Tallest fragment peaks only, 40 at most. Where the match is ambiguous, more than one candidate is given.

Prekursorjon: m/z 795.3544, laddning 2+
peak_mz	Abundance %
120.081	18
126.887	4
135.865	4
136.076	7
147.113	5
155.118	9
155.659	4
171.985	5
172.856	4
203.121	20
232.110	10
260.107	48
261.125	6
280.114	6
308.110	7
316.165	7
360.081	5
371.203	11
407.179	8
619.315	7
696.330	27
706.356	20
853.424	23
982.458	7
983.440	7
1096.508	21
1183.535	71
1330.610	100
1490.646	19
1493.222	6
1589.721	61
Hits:
1. VC(cam)FSNEFSTFSHK (99%)
Monoisotopic mass: 1588.6980 Da | Precursor error: -2.4 ppm | Cleavages seen: 10 of 12 | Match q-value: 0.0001 | Observed mass: 1588.694 Da | Stretches of unproven order: T9-F10, S11-H12
Annotation: 120.081 [immonium F]; 147.113 [y1]; 232.110 [a2]; 260.107 [b2]; 371.203 [y3]; 407.179 [b3]; 619.315 [y5]; 706.356 [y6]; 853.424 [y7]; 982.458 [y8]; 1096.508 [y9]; 1183.535 [y10]; 1330.610 [y11]; 1490.646 [y12]

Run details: Species listed for the study: Spodoptera frugiperda and Trichoplusia ni. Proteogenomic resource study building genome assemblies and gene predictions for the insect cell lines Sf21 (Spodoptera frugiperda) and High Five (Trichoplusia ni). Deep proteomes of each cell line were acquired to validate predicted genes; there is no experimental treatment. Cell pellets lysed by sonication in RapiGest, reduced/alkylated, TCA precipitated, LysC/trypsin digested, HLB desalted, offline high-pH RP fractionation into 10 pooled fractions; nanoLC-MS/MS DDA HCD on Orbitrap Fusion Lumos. Sample details: strain: High Five; material: cells; extract: tryptic peptides, high pH reversed-phase prefractionated; method: MaxQuant Andromeda peak list, HCD FTMS. The peptides result from digestion with trypsin. Note that fragments of known charge are reported as if singly charged.